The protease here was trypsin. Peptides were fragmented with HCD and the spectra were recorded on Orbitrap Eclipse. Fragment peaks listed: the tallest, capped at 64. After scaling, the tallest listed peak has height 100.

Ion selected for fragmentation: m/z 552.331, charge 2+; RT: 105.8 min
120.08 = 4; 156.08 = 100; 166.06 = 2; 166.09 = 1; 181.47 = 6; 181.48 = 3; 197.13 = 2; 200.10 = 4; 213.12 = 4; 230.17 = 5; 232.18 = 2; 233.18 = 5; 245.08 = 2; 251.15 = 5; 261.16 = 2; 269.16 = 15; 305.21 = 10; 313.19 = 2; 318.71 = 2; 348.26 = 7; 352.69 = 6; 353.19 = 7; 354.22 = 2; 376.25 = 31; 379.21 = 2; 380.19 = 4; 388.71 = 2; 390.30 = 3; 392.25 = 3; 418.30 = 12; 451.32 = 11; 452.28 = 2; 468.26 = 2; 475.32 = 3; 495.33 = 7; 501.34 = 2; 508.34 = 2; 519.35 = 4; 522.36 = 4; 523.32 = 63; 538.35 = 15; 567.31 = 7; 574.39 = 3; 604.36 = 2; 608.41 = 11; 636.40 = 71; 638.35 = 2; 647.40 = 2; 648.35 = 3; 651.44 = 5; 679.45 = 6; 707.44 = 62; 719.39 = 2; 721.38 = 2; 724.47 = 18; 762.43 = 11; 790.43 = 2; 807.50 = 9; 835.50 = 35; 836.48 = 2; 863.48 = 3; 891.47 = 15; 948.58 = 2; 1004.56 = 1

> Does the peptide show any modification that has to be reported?
Yes, as follows: a TMTpro tag on the N-terminus.

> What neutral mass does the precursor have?
Result 1102.647 Da; calc: (m/z − 1.00728) × 2.

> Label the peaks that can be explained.
156.08 y1
269.16 y2
468.26 y4
376.25 b1
523.32 b2
636.40 b3
707.44 b4
835.50 b5
948.58 b6
251.15 y2-H2O
379.21 y3-H2O
380.19 y3-NH3
348.26 a1
495.33 a2
608.41 a3
679.45 a4
807.50 a5
200.10 int(AQ)
261.16 int(FL)
313.19 int(LAQ)
120.08 Imm-F
305.21 whole tag

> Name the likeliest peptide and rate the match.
{"(tmtpro)-AFLAQIH": "secure, 99%"}

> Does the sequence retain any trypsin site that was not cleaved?
Zero missed sites.

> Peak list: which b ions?
b1, b2, b3, b4, b5 and b6.